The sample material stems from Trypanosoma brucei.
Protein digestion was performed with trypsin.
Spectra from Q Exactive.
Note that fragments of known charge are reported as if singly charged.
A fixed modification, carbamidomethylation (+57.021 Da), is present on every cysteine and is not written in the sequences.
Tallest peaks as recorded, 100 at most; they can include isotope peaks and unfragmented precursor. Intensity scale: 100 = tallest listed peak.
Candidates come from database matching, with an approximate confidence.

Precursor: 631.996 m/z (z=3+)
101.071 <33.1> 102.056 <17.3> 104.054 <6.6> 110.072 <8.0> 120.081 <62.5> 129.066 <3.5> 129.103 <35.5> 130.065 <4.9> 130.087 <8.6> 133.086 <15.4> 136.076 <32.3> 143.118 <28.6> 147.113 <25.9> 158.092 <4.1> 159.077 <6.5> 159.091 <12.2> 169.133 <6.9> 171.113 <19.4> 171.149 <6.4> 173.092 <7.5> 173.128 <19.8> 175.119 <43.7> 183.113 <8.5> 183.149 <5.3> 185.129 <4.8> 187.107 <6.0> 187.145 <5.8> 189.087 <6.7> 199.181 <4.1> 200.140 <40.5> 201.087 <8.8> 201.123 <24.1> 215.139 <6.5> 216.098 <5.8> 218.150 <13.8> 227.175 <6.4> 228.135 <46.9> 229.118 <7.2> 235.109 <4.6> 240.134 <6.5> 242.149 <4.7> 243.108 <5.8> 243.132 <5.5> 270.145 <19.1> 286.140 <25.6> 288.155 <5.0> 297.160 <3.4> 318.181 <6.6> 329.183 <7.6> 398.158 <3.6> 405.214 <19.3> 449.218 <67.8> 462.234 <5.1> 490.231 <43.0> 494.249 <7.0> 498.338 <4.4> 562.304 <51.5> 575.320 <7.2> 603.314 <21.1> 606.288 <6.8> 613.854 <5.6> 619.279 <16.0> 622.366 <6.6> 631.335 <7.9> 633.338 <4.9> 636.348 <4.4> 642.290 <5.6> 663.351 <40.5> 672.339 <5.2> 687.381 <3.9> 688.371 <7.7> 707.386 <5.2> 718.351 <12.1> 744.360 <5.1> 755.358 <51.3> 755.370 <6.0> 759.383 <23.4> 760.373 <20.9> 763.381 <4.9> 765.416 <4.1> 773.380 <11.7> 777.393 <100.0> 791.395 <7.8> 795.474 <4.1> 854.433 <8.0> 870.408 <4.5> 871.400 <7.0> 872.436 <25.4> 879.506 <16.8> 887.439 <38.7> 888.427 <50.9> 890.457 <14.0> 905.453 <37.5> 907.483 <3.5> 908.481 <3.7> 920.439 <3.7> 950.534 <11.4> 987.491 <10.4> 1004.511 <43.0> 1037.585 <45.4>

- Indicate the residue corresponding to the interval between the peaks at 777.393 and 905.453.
  Spacing 128.060 -> glutamine (Q), residue mass 128.059.

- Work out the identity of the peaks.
  777.393 (y7), 449.218 (y4), 120.081 (immonium F), 562.304 (y5), 888.427 (y8-NH3), 228.135 (internal VQ), 490.231 (b5), 1004.511 (y9), 200.140 (y2-H2O), 663.351 (y6), 887.439 (y8-H2O), 905.453 (y8), 129.103 (y1-H2O), 101.071 (immonium Q), 143.118 (a2), 147.113 (y1), 286.140 (b3), 201.123 (y2-NH3), 759.383 (y7-H2O), 603.314 (b6), 760.373 (y7-NH3), 171.113 (b2), 405.214 (internal FGIS), 270.145 (internal STV-H2O), 890.457 (b9), 218.150 (y2), 773.380 (b8-H2O), 987.491 (y9-NH3), 130.087 (y1-NH3), 791.395 (b8), 329.183 (internal NTL), 575.320 (a6), 494.249 (y9-NH3++), 189.087 (internal ST), 318.181 (internal FGI), 215.139 (internal TL), 243.108 (internal QN), 216.098 (internal NT), 187.145 (internal TL-CO), 672.339 (b7-H2O), 462.234 (a5), 288.155 (internal STV), 185.129 (internal LA)

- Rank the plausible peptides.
  * LGDFGISTVVQNTLACAK (high)